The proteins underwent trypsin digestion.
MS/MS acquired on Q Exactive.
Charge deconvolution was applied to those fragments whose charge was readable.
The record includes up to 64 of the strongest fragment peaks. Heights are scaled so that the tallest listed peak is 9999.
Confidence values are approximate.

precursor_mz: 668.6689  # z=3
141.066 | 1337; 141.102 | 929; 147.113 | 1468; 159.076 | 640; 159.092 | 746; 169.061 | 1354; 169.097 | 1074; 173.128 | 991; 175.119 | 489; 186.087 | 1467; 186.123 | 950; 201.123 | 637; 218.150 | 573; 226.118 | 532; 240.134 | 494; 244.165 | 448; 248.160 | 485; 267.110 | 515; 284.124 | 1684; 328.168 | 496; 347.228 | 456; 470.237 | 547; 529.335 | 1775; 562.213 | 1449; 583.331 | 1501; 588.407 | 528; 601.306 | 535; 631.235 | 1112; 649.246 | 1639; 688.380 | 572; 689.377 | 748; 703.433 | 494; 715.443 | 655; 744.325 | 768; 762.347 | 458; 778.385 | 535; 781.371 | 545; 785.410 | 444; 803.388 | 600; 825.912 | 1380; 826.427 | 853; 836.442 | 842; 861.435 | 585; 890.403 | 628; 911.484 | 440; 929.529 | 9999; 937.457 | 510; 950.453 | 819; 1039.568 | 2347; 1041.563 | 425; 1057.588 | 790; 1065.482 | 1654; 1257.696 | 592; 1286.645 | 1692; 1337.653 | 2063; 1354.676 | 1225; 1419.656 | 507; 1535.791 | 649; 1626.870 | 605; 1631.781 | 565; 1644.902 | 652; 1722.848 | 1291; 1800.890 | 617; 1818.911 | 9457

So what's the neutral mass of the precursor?
2002.985 Da, found by subtracting 1.00728 from the m/z and multiplying the difference by 3.

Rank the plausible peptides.
ANPADYDSIQPEDKLSLK
Assignment confidence: 0.99

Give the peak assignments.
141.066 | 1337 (?); 141.102 | 929 (int(PA-CO)); 147.113 | 1468 (y1+); 159.076 | 640 (?); 159.092 | 746 (?); 169.061 | 1354 (b2-NH3+); 169.097 | 1074 (int(PA)); 173.128 | 991 (int(SI-CO)); 175.119 | 489 (?); 186.087 | 1467 (b2+); 186.123 | 950 (?); 201.123 | 637 (int(SI)); 218.150 | 573 (?); 226.118 | 532 (int(QP)); 240.134 | 494 (?); 244.165 | 448 (?); 248.160 | 485 (?); 267.110 | 515 (?); 284.124 | 1684 (int(PAD)); 328.168 | 496 (?); 347.228 | 456 (y3+); 470.237 | 547 (?); 529.335 | 1775 (?); 562.213 | 1449 (int(PADYD)); 583.331 | 1501 (?); 588.407 | 528 (y5+); 601.306 | 535 (?); 631.235 | 1112 (?); 649.246 | 1639 (int(PADYDS)); 688.380 | 572 (?); 689.377 | 748 (?); 703.433 | 494 (y6+); 715.443 | 655 (?); 744.325 | 768 (?); 762.347 | 458 (?); 778.385 | 535 (?); 781.371 | 545 (?); 785.410 | 444 (?); 803.388 | 600 (?); 825.912 | 1380 (y14++); 826.427 | 853 (?); 836.442 | 842 (?); 861.435 | 585 (y15++); 890.403 | 628 (?); 911.484 | 440 (?); 929.529 | 9999 (y8+); 937.457 | 510 (?); 950.453 | 819 (?); 1039.568 | 2347 (y9-H2O+); 1041.563 | 425 (?); 1057.588 | 790 (y9+); 1065.482 | 1654 (?); 1257.696 | 592 (y11+); 1286.645 | 1692 (?); 1337.653 | 2063 (?); 1354.676 | 1225 (?); 1419.656 | 507 (?); 1535.791 | 649 (y13+); 1626.870 | 605 (?); 1631.781 | 565 (?); 1644.902 | 652 (?); 1722.848 | 1291 (?); 1800.890 | 617 (y16-H2O+); 1818.911 | 9457 (y16+)

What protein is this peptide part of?
aconitate hydratase (NEMVEDRAFT_v1g179073, A7RKR4), residues 613 to 630.

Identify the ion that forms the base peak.
Ion y8+ is the peak at m/z 929.529: the last 8 residues (PEDKLSLK), charge 1+.

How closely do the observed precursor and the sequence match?
The theoretical value, m/z 668.6689, yields a relative error of +0.1 ppm.